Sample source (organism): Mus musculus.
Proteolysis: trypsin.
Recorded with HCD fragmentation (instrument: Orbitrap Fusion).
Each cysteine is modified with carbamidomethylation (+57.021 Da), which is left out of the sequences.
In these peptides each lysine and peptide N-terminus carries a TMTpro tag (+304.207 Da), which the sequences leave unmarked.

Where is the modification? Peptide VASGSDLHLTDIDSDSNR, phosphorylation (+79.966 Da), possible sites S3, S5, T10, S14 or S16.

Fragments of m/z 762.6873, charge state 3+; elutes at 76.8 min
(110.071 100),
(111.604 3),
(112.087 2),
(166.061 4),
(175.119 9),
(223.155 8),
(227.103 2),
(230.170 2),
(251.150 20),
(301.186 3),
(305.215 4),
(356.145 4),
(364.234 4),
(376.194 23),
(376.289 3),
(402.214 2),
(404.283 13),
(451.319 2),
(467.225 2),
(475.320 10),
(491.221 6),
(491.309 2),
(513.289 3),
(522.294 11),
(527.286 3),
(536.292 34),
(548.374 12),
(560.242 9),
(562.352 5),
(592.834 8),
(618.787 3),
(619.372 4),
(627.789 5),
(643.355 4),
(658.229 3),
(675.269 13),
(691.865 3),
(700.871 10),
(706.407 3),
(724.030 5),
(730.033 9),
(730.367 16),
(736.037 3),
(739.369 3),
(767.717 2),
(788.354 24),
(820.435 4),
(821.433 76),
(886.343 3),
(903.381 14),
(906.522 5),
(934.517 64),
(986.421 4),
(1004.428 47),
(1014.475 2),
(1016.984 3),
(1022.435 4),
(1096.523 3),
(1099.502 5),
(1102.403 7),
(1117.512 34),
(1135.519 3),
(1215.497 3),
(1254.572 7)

The modification is on S14: VASGSDLHLTDIDS(ph)DSNR. The fragment evidence, y3 at 376.194 and y4 at 491.221, agrees with S14 but not with S16. Ion(s) b10++ at 643.355 and b11++ at 700.871: match for S14, no match for T10. The assignment to S14 agrees with b8++ at 536.292, b6 at 821.433 and b7 at 934.517, while the assignment to S5 does not.

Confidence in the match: 99%
Fragment assignments: y1 = 175.119; y3 = 376.194; y4 = 491.221; y9 = 1102.403; y10 = 1215.497; b1 = 404.283; b2 = 475.320; b3 = 562.352; b4 = 619.372; b5 = 706.407; b6 = 821.433; b7 = 934.517; b8++ = 536.292; b9++ = 592.834; b10++ = 643.355; b11++ = 700.871; y5-H3PO4 = 560.242; y6-H3PO4 = 675.269; y7-H3PO4 = 788.354; y8-H3PO4 = 903.381; y9-H3PO4 = 1004.428; y10-H3PO4 = 1117.512; y11-H3PO4 = 1254.572; y11-H3PO4++ = 627.789; b8-H2O++ = 527.286; b11-H2O++ = 691.865; a1 = 376.289; a7 = 906.522; precursor-H3PO4+++ = 730.033; internal-LH-CO = 223.155; internal-LH = 251.150; internal-LHL = 364.234; internal-HLTD = 467.225; H immonium = 110.071; R-NH3 immonium = 112.087; cleaved tag = 305.215; precursor-H3PO4+++ iso1 = 730.367